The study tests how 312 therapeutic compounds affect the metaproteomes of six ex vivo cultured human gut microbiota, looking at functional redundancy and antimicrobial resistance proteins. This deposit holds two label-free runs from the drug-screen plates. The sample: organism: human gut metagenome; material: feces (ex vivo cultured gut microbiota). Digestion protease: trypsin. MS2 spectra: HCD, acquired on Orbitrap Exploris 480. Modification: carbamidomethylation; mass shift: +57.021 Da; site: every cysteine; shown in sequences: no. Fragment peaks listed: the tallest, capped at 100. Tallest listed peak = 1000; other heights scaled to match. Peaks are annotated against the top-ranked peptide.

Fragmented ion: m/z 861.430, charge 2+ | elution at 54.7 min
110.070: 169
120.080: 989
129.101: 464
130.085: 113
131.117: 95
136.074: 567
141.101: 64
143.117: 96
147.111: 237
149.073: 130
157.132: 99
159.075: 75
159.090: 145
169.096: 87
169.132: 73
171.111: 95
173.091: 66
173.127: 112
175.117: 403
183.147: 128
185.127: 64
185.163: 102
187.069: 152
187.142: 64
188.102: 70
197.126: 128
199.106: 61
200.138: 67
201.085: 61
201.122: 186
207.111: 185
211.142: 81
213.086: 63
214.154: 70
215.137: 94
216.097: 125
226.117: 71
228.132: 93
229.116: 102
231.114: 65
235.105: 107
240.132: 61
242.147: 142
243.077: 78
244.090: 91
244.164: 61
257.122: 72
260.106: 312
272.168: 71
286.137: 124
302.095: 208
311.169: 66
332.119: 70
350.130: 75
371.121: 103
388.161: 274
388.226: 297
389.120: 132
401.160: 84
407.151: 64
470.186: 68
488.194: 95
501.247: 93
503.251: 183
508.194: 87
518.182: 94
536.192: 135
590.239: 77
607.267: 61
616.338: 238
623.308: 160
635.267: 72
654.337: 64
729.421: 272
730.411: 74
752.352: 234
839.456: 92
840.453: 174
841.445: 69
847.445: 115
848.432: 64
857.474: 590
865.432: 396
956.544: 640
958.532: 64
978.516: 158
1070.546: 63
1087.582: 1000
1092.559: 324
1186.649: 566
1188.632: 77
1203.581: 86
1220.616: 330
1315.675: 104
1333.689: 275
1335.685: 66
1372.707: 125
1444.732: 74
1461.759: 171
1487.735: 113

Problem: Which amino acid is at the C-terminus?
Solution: Arginine, R.

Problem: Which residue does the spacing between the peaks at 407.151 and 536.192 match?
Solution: Observed difference: 129.041. Matching residue: glutamate (E). Residue mass: 129.043.

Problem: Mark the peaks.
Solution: 175.12 (y_1 +R) | 388.23 (y_3 +NV) | 503.25 (y_4 +D) | 616.34 (y_5 +L) | 729.42 (y_6 +L) | 857.47 (y_7 +Q) | 956.54 (y_8 +V) | 1087.58 (y_9 +M) | 1186.65 (y_10 +V) | 1315.68 (y_11 +E) | 1372.71 (y_12 +G) | 1487.74 (y_13 +D) | 235.11 (b_2 +FS) | 350.13 (b_3 +D) | 407.15 (b_4 +G) | 536.19 (b_5 +E) | 635.27 (b_6 +V) | 839.46 (y_7-H2O) | 840.45 (y_7-NH3) | 1070.55 (y_9-NH3) | 332.12 (b_3-H2O) | 518.18 (b_5-H2O) | 207.11 (a_2) | 607.27 (a_6) | 286.14 (int GEV) | 302.10 (int DGE) | 401.16 (int DGEV) | 120.08 (imm. F)

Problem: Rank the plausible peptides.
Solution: FSDGEVMVQLLDNVR (0.99)
Probably mixed in: MQQLQNIIETAFER, 2+, precursor 860.94. Ions: 388.16 (b_3) | 501.25 (b_4) | 623.31 (y_5) | 752.35 (y_6) | 865.43 (y_7) | 978.52 (y_8) | 1092.56 (y_9) | 1220.62 (y_10) | 1333.69 (y_11) | 1461.76 (y_12)